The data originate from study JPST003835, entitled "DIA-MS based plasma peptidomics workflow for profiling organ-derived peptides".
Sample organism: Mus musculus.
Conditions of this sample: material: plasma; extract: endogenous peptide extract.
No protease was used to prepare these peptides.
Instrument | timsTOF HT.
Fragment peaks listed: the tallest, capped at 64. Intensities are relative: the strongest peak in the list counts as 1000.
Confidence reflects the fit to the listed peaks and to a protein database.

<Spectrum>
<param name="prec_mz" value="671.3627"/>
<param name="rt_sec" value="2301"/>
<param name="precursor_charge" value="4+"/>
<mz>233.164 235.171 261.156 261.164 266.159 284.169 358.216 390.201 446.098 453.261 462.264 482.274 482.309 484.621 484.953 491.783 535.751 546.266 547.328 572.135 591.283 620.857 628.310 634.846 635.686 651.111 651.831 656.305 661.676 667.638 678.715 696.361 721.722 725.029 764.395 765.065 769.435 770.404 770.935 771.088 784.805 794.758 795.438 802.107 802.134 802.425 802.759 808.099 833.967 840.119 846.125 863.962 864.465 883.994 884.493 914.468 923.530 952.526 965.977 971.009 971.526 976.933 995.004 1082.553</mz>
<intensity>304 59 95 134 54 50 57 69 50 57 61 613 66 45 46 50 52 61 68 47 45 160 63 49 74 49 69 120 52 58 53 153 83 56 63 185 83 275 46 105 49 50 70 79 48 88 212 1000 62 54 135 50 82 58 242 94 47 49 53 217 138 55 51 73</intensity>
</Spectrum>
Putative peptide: FIIFEEHTQSPIFLGKVVDPTHK, very strong
Theoretical neutral mass: 2681.4217 Da | Precursor error: -0.0 ppm | Matched intensity: 48% | Bonds covered: 13 of 22 | Protein: Alpha-1-antitrypsin 1-1 (Serpina1a, P07758) | Organism: Mus musculus | Measured neutral mass: 2681.422 Da
What each peak is: 808.099 -> y21³⁺, 482.274 -> y4, 233.164 -> a2, 770.404 -> y20³⁺, 620.857 -> y11²⁺, 696.361 -> y6, 846.125 -> b22³⁺, 261.156 -> b2, 769.435 -> y14²⁺, 795.438 -> y7, 390.201 -> internal IFE, 547.328 -> y10²⁺, 462.264 -> y8²⁺, 883.994 -> y16²⁺, 453.261 -> y8-H2O²⁺, 284.169 -> y2, 952.526 -> y17²⁺, 923.530 -> y8